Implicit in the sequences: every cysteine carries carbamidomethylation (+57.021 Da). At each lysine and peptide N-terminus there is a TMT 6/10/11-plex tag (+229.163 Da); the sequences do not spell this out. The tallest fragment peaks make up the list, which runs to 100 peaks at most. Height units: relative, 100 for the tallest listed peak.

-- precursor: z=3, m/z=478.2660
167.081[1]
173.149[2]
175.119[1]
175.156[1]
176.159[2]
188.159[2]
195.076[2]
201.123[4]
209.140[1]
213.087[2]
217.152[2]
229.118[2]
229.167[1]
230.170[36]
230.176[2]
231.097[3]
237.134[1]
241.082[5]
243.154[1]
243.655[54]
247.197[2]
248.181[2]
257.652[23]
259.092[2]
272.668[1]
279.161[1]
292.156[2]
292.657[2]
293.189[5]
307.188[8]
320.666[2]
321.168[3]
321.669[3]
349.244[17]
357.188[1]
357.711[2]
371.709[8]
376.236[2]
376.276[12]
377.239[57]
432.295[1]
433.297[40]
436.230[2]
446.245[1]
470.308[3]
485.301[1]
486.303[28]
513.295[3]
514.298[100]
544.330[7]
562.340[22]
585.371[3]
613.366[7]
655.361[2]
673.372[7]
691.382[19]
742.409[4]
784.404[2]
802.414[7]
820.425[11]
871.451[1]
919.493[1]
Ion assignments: y1 376.276, y2 433.297, y2²⁺ 217.152, y3 562.340, y4 691.382, y5 820.425, y6 919.493, b1 377.239, b2 514.298, b2²⁺ 257.652, b3 613.366, b3²⁺ 307.188, b4 742.409, b4²⁺ 371.709, b5 871.451, b5²⁺ 436.230, y3-H2O 544.330, y3-H2O²⁺ 272.668, y4-H2O 673.372, y5-H2O 802.414, a1 349.244, a2 486.303, a3 585.371, int(VE-CO) 201.123, int(HV-CO) 209.140, int(VE) 229.118, int(EE-CO) 231.097, int(HV) 237.134, int(EE-H2O) 241.082, int(EE) 259.092, whole tag 230.170
Hits: {"FHVEEEGK": "99%"}
Formula: C59[13C]8H103N13[15N]2O19; Share of listed intensity explained: 80%; Order taken from the database: none

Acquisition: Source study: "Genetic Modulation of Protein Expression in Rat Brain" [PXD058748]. Species sampled: Rattus norvegicus. Cleaved with trypsin. Acquired on Orbitrap Fusion with HCD.